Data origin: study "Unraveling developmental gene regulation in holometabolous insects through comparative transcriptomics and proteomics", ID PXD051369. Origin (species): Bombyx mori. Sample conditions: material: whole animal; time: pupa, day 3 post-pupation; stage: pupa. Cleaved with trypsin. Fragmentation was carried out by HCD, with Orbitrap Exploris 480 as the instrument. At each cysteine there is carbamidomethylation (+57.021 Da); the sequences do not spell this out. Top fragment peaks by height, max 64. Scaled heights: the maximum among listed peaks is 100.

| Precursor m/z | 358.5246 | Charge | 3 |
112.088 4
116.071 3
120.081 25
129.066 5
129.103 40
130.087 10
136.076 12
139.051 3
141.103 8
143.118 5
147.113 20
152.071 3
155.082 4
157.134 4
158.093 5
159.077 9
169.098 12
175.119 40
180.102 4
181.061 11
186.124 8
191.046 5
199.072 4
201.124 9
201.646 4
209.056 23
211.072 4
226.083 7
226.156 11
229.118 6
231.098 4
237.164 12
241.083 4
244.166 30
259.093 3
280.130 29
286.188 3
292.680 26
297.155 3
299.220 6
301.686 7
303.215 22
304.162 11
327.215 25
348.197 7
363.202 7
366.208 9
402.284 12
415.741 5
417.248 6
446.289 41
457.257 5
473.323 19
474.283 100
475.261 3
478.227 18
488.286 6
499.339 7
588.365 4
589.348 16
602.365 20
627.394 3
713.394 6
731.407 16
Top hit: ENVEEAVKR (confident, 99%)
Mods: none | Chemical formula: C44H76N14O17 | Calculated monoisotopic mass: 1072.5513 Da | Precursor error: +0.6 ppm | Explained intensity: 27% | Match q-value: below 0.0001 | Protein: K Homology domain-containing protein (A0A8R2QUL6) | Species: Bombyx mori
Labelled peaks: 175.119 [y1 +R]; 303.215 [y2 +K]; 402.284 [y3 +V]; 201.646 [y3²⁺]; 473.323 [y4 +A]; 237.164 [y4²⁺]; 602.365 [y5 +E]; 301.686 [y5²⁺]; 731.407 [y6 +E]; 366.208 [y6²⁺]; 415.741 [y7²⁺ +V]; 158.093 [y1-NH3]; 286.188 [y2-NH3]; 292.680 [y5-H2O²⁺]; 713.394 [y6-H2O]; 226.083 [b2-H2O]; 112.088 [Imm-R-NH3]